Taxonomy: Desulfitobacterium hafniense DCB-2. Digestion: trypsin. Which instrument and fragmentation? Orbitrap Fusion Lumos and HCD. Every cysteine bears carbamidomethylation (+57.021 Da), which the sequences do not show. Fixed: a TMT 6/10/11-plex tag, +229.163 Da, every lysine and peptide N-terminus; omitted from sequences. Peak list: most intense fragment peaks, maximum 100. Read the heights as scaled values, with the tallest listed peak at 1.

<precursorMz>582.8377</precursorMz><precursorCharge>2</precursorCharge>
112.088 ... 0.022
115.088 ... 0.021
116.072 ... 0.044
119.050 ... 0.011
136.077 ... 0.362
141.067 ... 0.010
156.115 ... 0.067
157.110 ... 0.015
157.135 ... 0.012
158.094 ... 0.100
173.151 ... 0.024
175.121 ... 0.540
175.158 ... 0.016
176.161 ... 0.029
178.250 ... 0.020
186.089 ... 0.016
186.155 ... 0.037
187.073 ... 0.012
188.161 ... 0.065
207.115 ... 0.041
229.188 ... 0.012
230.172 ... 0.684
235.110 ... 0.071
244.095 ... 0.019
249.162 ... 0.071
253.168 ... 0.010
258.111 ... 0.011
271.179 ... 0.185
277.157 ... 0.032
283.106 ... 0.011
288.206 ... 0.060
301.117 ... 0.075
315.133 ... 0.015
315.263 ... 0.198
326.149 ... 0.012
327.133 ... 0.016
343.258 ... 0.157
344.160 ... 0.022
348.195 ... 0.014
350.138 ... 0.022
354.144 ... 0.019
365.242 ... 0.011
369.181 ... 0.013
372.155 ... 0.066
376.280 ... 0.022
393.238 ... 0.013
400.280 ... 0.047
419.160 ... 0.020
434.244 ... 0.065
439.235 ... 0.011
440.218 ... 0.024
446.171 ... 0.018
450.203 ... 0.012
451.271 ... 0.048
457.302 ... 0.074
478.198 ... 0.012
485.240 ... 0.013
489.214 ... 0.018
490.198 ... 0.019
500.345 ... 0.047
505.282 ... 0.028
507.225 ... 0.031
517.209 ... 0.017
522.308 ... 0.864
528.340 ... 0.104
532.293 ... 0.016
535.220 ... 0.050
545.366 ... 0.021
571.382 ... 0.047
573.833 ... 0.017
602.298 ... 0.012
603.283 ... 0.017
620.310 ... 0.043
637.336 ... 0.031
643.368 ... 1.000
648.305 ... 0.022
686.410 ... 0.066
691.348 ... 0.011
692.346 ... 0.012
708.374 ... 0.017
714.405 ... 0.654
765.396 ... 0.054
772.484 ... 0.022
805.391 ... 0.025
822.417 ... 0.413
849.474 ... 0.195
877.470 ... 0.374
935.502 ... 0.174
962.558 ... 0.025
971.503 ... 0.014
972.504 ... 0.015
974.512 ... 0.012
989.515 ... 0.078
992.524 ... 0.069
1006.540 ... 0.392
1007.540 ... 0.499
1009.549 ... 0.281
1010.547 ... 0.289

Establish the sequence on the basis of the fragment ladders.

The precursor at m/z 582.8377, charge 2+, has a neutral mass of 1163.661 Da.

Start at 19.018 (water plus a proton) and follow the y series from the C-terminus:
y1 175.121: +156.103 = R
y2 288.206: +113.085 = L/I
y3 451.271: +163.065 = Y
y4 522.308: +71.037 = A
y5 637.336: +115.028 = D
y6 708.374: +71.038 = A
y7 765.396: +57.022 = G
y8 822.417: +57.021 = G
From the end of the y ladder to the whole peptide (MH+): 342.25 = L/I with the terminal +229.16

With a proton (1.007) as the starting point, the b ladder from the N-terminus reads:
b1 343.258: +342.251 = L/I with the terminal +229.16
b2 400.280: +57.022 = G
b3 457.302: +57.022 = G
b4 528.340: +71.038 = A
b5 643.368: +115.028 = D
b6 714.405: +71.037 = A
b7 877.470: +163.065 = Y
The last b ion falls 269.19 short of MH+ minus water, which corresponds to a gap that could be L/I + R

Peptide: IGGADAYIR | calculated mass: 1163.650 Da. Telling L from I takes more than these masses.

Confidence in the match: high, 99%
Matched peaks: 112.088 [R-NH3 immonium] | 136.077 [Y immonium] | 157.110 [y1-H2O] | 158.094 [y1-NH3] | 175.121 [y1] | 186.089 [int GGA] | 187.073 [int AD] | 207.115 [int AY-CO] | 230.172 [intact tag] | 235.110 [int AY] | 244.095 [int GAD] | 249.162 [int YI-CO] | 258.111 [int ADA] | 271.179 [y2-NH3] | 277.157 [int YI] | 288.206 [y2] | 301.117 [int GGAD] | 315.133 [int GADA] | 315.263 [a1] | 343.258 [b1] | 348.195 [int AYI] | 350.138 [int DAY] | 400.280 [b2] | 434.244 [y3-NH3] | 451.271 [y3] | 457.302 [b3] | 500.345 [a4] | 505.282 [y4-NH3] | 522.308 [y4] | 528.340 [b4] | 573.833 [p-H2O²⁺] | 620.310 [y5-NH3] | 637.336 [y5] | 643.368 [b5] | 686.410 [a6] | 691.348 [y6-NH3] | 708.374 [y6] | 714.405 [b6] | 765.396 [y7] | 805.391 [y8-NH3] | 822.417 [y8] | 849.474 [a7] | 877.470 [b7]